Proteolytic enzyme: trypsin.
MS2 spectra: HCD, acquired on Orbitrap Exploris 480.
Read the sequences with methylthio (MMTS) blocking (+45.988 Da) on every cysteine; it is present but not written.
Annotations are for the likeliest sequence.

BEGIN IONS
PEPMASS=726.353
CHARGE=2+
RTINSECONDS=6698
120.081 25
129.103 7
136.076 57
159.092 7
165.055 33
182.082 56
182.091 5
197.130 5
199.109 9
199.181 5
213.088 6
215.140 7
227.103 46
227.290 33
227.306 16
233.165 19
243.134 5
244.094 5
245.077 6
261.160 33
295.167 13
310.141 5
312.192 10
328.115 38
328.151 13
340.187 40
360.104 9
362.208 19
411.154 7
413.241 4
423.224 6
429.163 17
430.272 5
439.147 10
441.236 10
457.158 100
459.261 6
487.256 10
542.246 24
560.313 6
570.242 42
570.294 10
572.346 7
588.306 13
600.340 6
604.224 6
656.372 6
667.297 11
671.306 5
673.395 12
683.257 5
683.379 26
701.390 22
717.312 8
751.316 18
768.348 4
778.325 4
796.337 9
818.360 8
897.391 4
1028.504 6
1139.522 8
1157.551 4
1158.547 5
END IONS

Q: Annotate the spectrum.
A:
182.082 → y1 +Y
295.167 → y2 +I
751.316 → y6
261.160 → b2 +FL
362.208 → b3 +T
459.261 → b4 +P
588.306 → b5 +E
701.390 → b6 +I
1028.504 → b9 +PDD
1157.551 → b10 +E
570.294 → b5-H2O
683.379 → b6-H2O
1139.522 → b10-H2O
233.165 → a2
560.313 → a5
673.395 → a6
310.141 → internal TPE-H2O
312.192 → internal LTP
328.115 → internal PDD
328.151 → internal TPE
340.187 → internal PEI
360.104 → internal DDE
441.236 → internal LTPE
457.158 → internal PDDE
570.242 → internal PDDEI
667.297 → internal PEIPDD
120.081 → F immonium
136.076 → Y immonium
1158.547 → b10 M+1

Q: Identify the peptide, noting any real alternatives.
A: FLTPEIPDDEIY
Probability: 99%

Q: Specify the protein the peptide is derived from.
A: ATP-dependent Clp protease proteolytic subunit 4, chloroplastic (CLPP4, Q94B60), residues 281 to 292; it is shared, with other genes numbering 1.

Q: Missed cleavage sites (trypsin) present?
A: None.